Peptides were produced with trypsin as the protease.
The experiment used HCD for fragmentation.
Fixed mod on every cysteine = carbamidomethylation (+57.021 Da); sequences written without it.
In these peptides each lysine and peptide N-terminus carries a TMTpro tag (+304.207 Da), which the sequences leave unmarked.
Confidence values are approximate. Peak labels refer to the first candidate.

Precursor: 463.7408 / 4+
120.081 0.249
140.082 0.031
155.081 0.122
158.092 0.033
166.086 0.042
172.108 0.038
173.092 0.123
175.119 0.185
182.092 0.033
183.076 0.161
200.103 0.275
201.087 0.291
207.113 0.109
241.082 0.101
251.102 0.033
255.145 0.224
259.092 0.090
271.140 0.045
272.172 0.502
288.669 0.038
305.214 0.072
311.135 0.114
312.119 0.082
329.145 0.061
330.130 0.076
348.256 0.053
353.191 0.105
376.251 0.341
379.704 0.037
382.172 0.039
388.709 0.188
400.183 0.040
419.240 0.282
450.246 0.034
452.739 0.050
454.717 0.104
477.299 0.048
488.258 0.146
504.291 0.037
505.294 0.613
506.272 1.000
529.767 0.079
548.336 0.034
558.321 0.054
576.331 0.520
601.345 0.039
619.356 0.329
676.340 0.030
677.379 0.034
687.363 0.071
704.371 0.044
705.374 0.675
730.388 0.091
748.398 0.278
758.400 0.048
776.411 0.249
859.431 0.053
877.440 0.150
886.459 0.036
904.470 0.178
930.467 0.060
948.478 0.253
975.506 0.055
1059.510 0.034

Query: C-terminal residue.
Arginine (R)

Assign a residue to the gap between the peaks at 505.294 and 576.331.
Peak-to-peak difference 71.037; matches alanine (A), residue mass 71.037.

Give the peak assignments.
175.12 (y1); 272.17 (y2); 419.24 (y3); 506.27 (y4); 619.36 (y5); 748.40 (y6); 877.44 (y7); 948.48 (y8); 376.25 (b1); 505.29 (b2); 576.33 (b3); 705.37 (b4); 776.41 (b5); 904.47 (b6); 975.51 (b7); 158.09 (y1-NH3); 255.15 (y2-NH3); 488.26 (y4-H2O); 601.35 (y5-H2O); 730.39 (y6-H2O); 859.43 (y7-H2O); 930.47 (y8-H2O); 1059.51 (y9-NH3); 529.77 (y9-H2O^2); 558.32 (b3-H2O); 687.36 (b4-H2O); 758.40 (b5-H2O); 886.46 (b6-H2O); 348.26 (a1); 477.30 (a2); 548.34 (a3); 677.38 (a4); 172.11 (int(AQ-CO)); 173.09 (int(EA-CO)); 183.08 (int(EA-H2O)); 200.10 (int(AQ)); 201.09 (int(EA)); 241.08 (int(EE-H2O)); 259.09 (int(EE)); 271.14 (int(AQA)); 311.14 (int(EAQ-H2O)); 312.12 (int(EAE-H2O)); 329.15 (int(EAQ)); 330.13 (int(EAE)); 400.18 (int(AEAQ)); 120.08 (imm(F)); 305.21 (cleaved tag)

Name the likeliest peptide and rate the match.
AEAEAQAEELSFPR
Estimated probability: 0.99

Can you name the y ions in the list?
y1, y2, y3, y4, y5, y6, y7 and y8.

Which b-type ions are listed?
b1, b2, b3, b4, b5, b6 and b7.

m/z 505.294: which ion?
m/z 505.294: b2, the first 2 residues (AE), charge 1+.